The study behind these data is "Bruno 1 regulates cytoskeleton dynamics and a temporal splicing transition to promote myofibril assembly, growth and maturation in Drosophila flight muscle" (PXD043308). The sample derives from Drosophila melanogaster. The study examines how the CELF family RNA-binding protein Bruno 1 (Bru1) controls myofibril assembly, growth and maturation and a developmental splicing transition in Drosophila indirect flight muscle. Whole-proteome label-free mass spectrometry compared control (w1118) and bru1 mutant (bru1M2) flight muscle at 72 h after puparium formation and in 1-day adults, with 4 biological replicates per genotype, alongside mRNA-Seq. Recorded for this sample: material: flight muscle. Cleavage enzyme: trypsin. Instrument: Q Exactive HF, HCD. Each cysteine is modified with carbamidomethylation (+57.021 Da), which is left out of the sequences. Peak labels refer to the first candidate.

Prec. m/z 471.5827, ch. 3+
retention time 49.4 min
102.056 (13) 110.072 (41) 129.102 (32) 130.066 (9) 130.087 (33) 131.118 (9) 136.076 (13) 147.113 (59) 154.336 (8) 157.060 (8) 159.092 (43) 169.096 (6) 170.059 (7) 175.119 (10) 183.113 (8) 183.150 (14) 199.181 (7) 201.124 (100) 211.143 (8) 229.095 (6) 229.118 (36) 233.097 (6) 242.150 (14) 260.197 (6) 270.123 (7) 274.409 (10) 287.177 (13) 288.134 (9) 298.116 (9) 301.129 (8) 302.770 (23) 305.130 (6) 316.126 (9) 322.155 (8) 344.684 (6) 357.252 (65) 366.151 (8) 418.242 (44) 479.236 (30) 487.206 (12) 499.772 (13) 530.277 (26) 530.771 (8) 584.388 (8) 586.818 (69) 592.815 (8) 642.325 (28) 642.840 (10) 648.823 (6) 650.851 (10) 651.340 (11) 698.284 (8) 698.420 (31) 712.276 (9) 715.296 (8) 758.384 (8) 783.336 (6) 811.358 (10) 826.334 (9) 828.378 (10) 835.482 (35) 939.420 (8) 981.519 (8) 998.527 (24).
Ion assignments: 102.06 imm E, 110.07 imm H, 129.10 y1-H2O+, 130.09 y1-NH3+, 136.08 imm Y, 147.11 y1+, 159.09 imm W, 183.15 int(LP-CO), 201.12 a2+, 211.14 int(LP), 229.10 int(NN), 229.12 b2+, 260.20 y2+, 301.13 int(YH), 357.25 y3+, 366.15 int(HNN), 418.24 y7++, 479.24 int(HNNL), 487.21 int(WYH), 499.77 y8++, 584.39 y5+, 592.82 y9++, 648.82 y10-NH3++, 698.42 y6+, 811.36 b6-H2O+, 835.48 y7+, 981.52 y8-NH3+, 998.53 y8+
Ranked matches: {"VEWYHNNLPLK": 0.99}
Calculated monoisotopic mass: 1411.7248 Da
Explained intensity: 63%
Cleavages seen: 8 of 10
Protein: Titin (sls, Q9I7U4)
Protein's organism: Drosophila melanogaster
Observed mass: 1411.726 Da
Order taken from the database: V1-E2, N7-L8